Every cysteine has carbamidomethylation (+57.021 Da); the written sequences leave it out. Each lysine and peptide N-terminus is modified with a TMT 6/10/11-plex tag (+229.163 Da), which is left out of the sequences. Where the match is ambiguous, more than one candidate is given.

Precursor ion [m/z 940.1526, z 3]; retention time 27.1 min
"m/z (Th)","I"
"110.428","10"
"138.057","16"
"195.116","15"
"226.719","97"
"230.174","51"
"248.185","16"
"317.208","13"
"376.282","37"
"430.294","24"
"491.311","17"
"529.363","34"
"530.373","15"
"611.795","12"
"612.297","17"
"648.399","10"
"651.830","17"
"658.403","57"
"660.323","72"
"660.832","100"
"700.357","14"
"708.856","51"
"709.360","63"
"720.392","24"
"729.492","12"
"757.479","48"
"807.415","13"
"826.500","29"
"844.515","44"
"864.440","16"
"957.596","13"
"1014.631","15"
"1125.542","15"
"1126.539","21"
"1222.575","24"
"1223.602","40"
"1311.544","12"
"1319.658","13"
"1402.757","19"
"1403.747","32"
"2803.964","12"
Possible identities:
1) SLVEVSIGGESDPPPSSSGSGGDDK (prob. 0.99)
Modified residues: only the fixed ones
Molecular formula: C112[13C]8H194N28[15N]2O47
Calculated monoisotopic mass: 2817.3922 Da
Error: +15.5 ppm
Cleavages seen: 17 of 24
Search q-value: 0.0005
Precursor neutral mass: 2817.436 Da
Peptide ends: one end was not made by the enzyme
Fragment matches: 195.116 = internal PP | 230.174 = cleaved tag | 317.208 = b1 | 376.282 = y1 | 430.294 = b2 | 491.311 = y2 | 529.363 = b3 | 530.373 = b3 M+1 | 611.795 = y11^2 | 612.297 = y11^2 M+1 | 658.403 = b4 | 660.323 = y12^2 | 660.832 = y12^2 M+1 | 708.856 = y13^2 | 709.360 = y13^2 M+1 | 720.392 = y5 | 729.492 = a5 | 757.479 = b5 | 807.415 = y6 | 826.500 = b6-H2O | 844.515 = b6 | 864.440 = y7 | 957.596 = b7 | 1014.631 = b8 | 1125.542 = y10 | 1126.539 = y10 M+1 | 1222.575 = y11 | 1319.658 = y12 | 1402.757 = b12 | 1403.747 = b12 M+1

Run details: Species sampled: Arabidopsis thaliana. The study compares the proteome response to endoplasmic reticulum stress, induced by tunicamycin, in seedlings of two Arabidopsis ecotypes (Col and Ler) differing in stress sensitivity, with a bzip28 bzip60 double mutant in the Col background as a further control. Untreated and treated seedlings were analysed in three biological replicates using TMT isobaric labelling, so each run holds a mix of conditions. Sample details: material: whole seedlings. Proteolysis was carried out with trypsin. MS instrument: Q Exactive | fragmentation: HCD.